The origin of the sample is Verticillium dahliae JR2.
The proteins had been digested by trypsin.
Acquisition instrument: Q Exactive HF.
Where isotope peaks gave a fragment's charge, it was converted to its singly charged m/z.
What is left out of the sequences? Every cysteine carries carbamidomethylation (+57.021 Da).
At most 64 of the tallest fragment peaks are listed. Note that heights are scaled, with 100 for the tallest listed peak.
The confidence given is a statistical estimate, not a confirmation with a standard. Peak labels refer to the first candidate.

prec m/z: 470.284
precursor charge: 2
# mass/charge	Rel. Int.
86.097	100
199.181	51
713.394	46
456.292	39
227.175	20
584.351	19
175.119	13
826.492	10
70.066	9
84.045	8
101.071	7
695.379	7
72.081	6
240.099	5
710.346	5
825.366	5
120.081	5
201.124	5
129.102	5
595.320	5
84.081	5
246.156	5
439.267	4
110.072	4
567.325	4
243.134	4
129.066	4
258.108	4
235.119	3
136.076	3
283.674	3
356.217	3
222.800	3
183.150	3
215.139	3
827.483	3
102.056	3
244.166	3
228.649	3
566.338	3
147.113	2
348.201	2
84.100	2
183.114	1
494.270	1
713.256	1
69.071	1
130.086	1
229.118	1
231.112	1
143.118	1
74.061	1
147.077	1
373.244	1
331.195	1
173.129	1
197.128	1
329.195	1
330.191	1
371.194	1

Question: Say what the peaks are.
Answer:
y1: 175.119
y2: 246.156
y4: 456.292
y4^2: 228.649
y5: 584.351
y6: 713.394
b2: 227.175
b3: 356.217
y4-NH3: 439.267
y5-NH3: 567.325
y6-H2O: 695.379
a2: 199.181
int LE-CO: 215.139
int EQ-H2O: 240.099
int LE: 243.134
int EQ: 258.108
int LEQ: 371.194
imm. P: 70.066
imm. E-H2O: 84.045
imm. L/I: 86.097
imm. Q: 101.071
imm. E: 102.056

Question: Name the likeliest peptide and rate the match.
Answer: ILEQPIAR (confidence 99%)